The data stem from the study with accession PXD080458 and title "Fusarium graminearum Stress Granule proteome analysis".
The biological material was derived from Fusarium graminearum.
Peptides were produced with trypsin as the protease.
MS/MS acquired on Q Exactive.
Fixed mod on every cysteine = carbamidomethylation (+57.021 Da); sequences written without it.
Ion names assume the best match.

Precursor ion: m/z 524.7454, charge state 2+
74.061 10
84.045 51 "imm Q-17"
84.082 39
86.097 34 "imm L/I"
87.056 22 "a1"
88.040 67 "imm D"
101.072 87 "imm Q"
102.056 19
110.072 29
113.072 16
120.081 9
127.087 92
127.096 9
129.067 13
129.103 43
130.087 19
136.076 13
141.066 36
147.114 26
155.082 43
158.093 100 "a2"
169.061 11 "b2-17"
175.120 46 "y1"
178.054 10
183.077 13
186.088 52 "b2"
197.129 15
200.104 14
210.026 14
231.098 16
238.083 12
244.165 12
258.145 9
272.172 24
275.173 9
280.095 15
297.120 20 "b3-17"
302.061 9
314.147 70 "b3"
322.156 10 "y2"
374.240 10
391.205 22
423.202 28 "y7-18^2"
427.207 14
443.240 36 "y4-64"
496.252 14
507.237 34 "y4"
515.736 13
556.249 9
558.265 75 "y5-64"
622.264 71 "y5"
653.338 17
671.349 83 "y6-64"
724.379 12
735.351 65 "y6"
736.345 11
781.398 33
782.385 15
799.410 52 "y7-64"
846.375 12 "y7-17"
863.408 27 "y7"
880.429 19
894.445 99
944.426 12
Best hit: NAQIDNAM(ox)R
Confidence in the match: confident, 99%
Modified residues: oxidation on M8; Calculated monoisotopic mass: 1047.4767 Da; Bond coverage: 6 of 8; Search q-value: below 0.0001; Protein's organism: Gibberella zeae; Precursor neutral mass: 1047.476 Da; Order not shown by the fragments: N1-A2, N6-A7